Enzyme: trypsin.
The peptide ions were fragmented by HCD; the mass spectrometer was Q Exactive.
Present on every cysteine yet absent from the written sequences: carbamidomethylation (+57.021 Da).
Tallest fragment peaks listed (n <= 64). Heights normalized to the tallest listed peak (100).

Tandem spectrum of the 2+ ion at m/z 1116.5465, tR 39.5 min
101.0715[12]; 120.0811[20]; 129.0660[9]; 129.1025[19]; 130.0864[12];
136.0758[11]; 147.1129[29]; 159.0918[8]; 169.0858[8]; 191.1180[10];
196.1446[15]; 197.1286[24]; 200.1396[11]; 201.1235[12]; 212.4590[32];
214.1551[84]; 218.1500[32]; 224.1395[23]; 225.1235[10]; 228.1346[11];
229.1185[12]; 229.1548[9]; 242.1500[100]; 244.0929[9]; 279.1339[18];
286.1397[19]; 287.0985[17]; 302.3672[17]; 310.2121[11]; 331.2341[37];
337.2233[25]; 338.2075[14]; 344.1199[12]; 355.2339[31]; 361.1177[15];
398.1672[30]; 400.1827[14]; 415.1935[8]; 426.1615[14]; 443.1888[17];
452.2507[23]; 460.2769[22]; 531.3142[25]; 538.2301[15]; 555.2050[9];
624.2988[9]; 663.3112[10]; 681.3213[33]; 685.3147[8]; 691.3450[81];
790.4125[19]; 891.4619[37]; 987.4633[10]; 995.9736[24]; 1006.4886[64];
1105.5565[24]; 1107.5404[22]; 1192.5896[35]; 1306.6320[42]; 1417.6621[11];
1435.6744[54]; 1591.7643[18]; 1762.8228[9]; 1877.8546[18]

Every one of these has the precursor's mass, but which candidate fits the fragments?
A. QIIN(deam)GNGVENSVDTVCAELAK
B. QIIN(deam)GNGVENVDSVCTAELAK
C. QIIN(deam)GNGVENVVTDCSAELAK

A: QIIN(deam)GNGVENSVDTVCAELAK.

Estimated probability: 90%
Alternatives: QIINGN(deam)GVENSVDTVCAELAK (confidence 10%)
Peak annotations (best match):
* 242.1500 = b2
* 214.1551 = a2
* 691.3450 = y6
* 1006.4886 = y9
* 1435.6744 = y13
* 1306.6320 = y12
* 331.2341 = y3
* 891.4619 = y8
* 1192.5896 = y11
* 681.3213 = b7-17
* 218.1500 = y2
* 355.2339 = b3
* 147.1129 = y1
* 337.2233 = b3-18
* 531.3142 = y5
* 995.9736 = y19^2
* 1105.5565 = y10
* 224.1395 = b2-18
* 452.2507 = b4-18
* 1107.5404 = parent-18^2
* 460.2769 = y4
* 286.1397 = internal IN(deam)G
* 790.4125 = y7
* 129.1025 = y1-18
* 1877.8546 = y18
* 1591.7643 = y15
* 287.0985 = internal N(deam)GN
* 361.1177 = internal CAE
* 400.1827 = internal IN(deam)GN
* 338.2075 = b3-17
* 201.1235 = y2-17
* 344.1199 = internal N(deam)GNG
* 130.0864 = y1-17
* 229.1185 = internal IN(deam)
* 101.0715 = a1
* 1417.6621 = y13-18
* 200.1396 = y2-18
* 987.4633 = y19-17^2
* 225.1235 = b2-17
* 624.2988 = b6-17
* 1762.8228 = y17
* 244.0929 = internal EN